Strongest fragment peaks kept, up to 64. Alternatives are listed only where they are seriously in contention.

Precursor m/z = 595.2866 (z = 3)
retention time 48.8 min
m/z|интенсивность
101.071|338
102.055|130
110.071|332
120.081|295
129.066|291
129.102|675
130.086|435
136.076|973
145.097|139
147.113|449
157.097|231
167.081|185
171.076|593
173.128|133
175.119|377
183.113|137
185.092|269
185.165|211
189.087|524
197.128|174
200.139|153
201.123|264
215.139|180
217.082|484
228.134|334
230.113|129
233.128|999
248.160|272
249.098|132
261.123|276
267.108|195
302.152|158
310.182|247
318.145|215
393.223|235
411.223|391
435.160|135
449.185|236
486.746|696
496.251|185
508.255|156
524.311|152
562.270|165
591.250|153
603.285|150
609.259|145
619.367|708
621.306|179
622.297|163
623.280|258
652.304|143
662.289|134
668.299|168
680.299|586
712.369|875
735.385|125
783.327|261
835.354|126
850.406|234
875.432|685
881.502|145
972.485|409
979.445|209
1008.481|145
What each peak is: 102.055 a1+ | 110.071 imm. H | 120.081 imm. F | 175.119 y1+ | 249.098 b2-H2O+ | 267.108 b2+ | 393.223 y3+ | 435.160 b4-H2O+ | 591.250 b6-H2O+ | 609.259 b6+ | 621.306 y5+ | 652.304 a7+ | 662.289 b7-H2O+ | 680.299 b7+
Likeliest peptide: EHGEVGAPSANLNNAFR selected as M+1
Confidence: 0.80
Observed mass: 1782.838 Da (M+1 peak)

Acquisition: The material is from Drosophila melanogaster. Protein cleavage by trypsin. Which instrument and fragmentation? Q Exactive and HCD.